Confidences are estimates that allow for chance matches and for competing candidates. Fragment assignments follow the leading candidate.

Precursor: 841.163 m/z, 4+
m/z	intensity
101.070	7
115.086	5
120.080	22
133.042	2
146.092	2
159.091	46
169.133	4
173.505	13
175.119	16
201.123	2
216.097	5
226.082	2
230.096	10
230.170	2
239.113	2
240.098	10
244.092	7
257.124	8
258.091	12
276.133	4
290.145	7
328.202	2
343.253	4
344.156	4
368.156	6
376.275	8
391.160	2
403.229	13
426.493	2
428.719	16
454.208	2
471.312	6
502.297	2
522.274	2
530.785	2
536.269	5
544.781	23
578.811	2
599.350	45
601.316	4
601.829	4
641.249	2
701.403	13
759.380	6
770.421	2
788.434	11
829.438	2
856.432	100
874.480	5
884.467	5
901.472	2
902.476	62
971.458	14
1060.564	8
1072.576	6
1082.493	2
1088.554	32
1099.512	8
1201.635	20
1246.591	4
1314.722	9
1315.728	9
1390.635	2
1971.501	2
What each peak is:
m/z 175.12: y1+
m/z 290.15: y2+
m/z 403.23: y3+
m/z 502.30: y4+
m/z 599.35: y5+
m/z 759.38: y6+
m/z 856.43: y7+
m/z 428.72: y7++
m/z 971.46: y8+
m/z 1099.51: y9+
m/z 1246.59: y10+
m/z 1390.64: y12+
m/z 343.25: b1+
m/z 471.31: b2+
m/z 701.40: b4+
m/z 788.43: b5+
m/z 902.48: b6+
m/z 1088.55: b7+
m/z 1201.64: b8+
m/z 1314.72: b9+
m/z 1082.49: y9-NH3+
m/z 770.42: b5-H2O+
m/z 884.47: b6-H2O+
m/z 874.48: a6+
m/z 1060.56: a7+
m/z 201.12: int(LS)
m/z 216.10: int(SQ)
m/z 230.10: int(PC(cam)-CO)
m/z 244.09: int(QD)
m/z 257.12: int(QQ)
m/z 258.09: int(PC(cam))
m/z 276.13: int(FQ)
m/z 344.16: int(SQQ)
m/z 391.16: int(FQD)
m/z 454.21: int(PC(cam)PV)
m/z 101.07: imm. Q
m/z 120.08: imm. F
m/z 133.04: imm. C(cam)
m/z 159.09: imm. W
m/z 230.17: intact tag
m/z 1315.73: b9+ isotope
Suggested sequence: (tmt)-LQETSNWLLSQQQADGSFQDPC(cam)PVLDR [0.99]
PTMs: a TMT 6/10/11-plex tag on the N-terminus and carbamidomethylation on C22
Calculated mass: 3360.6248 Da
Explained intensity: 83%
Taxon: Homo sapiens
Neutral mass: 3360.623 Da
Stretches of unproven order: E3-T4, S10-D15, G16-S17

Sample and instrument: Organism(s): Homo sapiens. Recorded for this sample: material: pituitary tumour tissue; clinical group: non-functioning pituitary tumour; extract: TiO2 phosphopeptide enrichment; tmt channels: non-invasive/non-recurrent (126), invasive (127, 129), recurrent (130); fraction: bRPLC fraction 12. Protein cleavage by trypsin. Measured on LTQ Orbitrap (HCD).